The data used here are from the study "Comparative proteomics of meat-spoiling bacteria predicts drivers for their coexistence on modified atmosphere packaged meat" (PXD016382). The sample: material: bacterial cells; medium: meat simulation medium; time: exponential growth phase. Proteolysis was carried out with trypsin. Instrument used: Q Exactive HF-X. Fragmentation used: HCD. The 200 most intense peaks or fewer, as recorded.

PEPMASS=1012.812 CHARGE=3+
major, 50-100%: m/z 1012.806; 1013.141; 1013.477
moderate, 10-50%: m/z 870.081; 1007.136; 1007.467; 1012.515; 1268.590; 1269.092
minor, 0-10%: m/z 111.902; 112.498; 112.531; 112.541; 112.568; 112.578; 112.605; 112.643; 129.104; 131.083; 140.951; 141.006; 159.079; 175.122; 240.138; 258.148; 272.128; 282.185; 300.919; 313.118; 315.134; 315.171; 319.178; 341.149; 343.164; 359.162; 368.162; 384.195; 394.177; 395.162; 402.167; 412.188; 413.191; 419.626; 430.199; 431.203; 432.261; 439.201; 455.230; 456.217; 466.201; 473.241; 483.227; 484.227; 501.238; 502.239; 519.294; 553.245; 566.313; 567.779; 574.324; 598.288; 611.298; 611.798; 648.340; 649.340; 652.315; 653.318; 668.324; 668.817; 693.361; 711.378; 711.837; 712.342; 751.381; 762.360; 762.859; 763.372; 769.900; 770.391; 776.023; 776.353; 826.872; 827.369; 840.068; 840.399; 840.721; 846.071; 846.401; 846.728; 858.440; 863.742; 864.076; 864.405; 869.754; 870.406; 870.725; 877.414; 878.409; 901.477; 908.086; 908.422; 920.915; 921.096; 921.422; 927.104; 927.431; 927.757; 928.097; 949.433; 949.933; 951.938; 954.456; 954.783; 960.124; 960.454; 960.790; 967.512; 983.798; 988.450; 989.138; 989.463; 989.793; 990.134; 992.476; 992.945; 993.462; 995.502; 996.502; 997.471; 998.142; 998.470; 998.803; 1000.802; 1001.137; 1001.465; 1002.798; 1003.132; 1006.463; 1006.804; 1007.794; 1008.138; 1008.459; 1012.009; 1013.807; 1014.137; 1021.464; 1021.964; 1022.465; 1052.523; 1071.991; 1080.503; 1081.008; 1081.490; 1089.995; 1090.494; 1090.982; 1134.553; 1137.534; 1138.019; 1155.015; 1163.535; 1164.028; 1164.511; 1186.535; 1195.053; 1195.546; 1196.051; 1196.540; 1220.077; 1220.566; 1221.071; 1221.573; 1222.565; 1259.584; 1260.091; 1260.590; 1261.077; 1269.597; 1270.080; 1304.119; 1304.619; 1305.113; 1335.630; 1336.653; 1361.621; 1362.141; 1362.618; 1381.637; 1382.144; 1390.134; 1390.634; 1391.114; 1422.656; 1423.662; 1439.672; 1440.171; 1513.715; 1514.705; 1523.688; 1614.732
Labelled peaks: 175.122: y1 +R, 319.178: y3 +GS, 432.261: y4 +I, 519.294: y5 +S, 648.340: y6 +E, 877.414: y8 +ND, 1006.463: y9 +E, 1134.553: y10 +K, 567.779: y10(2+), 611.298: y11(2+) +S, 1335.630: y12 +N, 668.324: y12(2+), 1422.656: y13 +S, 711.837: y13(2+), 762.360: y14(2+) +T, 826.872: y15(2+) +E, 920.915: y17(2+) +ST, 949.433: y18(2+) +G, 992.945: y19(2+) +S, 1021.464: y20(2+) +G, 1089.995: y21(2+) +H, 1163.535: y22(2+) +F, 1220.077: y23(2+) +I, 1268.590: y24(2+) +P, 1304.119: y25(2+) +A, 1361.621: y26(2+) +D, 1390.134: y27(2+) +G, 927.104: y27(3+), 1439.672: y28(2+) +V, 960.124: y28(3+), 989.138: y29(3+) +S, 159.079: b2 +AS, 258.148: b3 +V, 315.171: b4 +G, 430.199: b5 +D, 501.238: b6 +A, 598.288: b7 +P, 711.378: b8 +I, 858.440: b9 +F, 995.502: b10 +H, 1052.523: b11 +G, 1513.715: b16, 951.938: b20(2+), 1080.503: b22(2+) +KE, 1137.534: b23(2+) +N, 1195.053: b24(2+) +D, 988.450: y9-18, 1081.490: y21-17(2+), 1155.015: y22-17(2+), 1259.584: y24-18(2+), 1260.091: y24-17(2+), 1381.637: y27-17(2+), 240.138: b3-18, 412.188: b5-18, 483.227: b6-18, 693.361: b8-18, 1071.991: b22-17(2+), 1186.535: b24-17(2+), 131.083: a2, 473.241: a6, 967.512: a10, 1012.806: precursor(3+), 272.128: int. VGD, 282.185: int. API, 341.149: int. GDAP, 343.164: int. VGDA, 359.162: int. SVGD, 413.191: b5-18 M+1, 431.203: b5 M+1, 484.227: b6-18 M+1, 502.239: b6 M+1, 611.798: y11(2+) M+1, 649.340: y6 M+1, 712.342: y13(2+) M+1, 762.859: y14(2+) M+1, 827.369: y15(2+) M+1, 921.422: y17(2+) M+1, 927.431: y27(3+) M+1, 927.757: y27(3+) M+2, 928.097: y27(3+) M+3, 949.933: y18(2+) M+1, 960.454: y28(3+) M+1, 960.790: y28(3+) M+2, 996.502: b10 M+1, 1013.141: precursor(3+) M+1, 1013.477: precursor(3+) M+2, 1013.807: precursor(3+) M+3, 1021.964: y20(2+) M+1, 1022.465: y20(2+) M+2, 1081.008: b22(2+) M+1, 1090.494: y21(2+) M+1, 1164.028: y22(2+) M+1, 1195.546: b24(2+) M+1, 1196.051: b24(2+) M+2, 1260.590: y24-17(2+) M+1, 1269.092: y24(2+) M+1, 1269.597: y24(2+) M+2, 1304.619: y25(2+) M+1, 1305.113: y25(2+) M+2, 1382.144: y27-17(2+) M+1, 1390.634: y27(2+) M+1, 1423.662: y13 M+1, 1440.171: y28(2+) M+1
ID: ASVGDAPIFHGSGSTETSNSKENDESIGSR
Match probability: 0.99
Elemental formula: C123H194N38O52
Intensity explained: 72%
Bonds covered: 27 of 29
Neutral mass: 3035.414 Da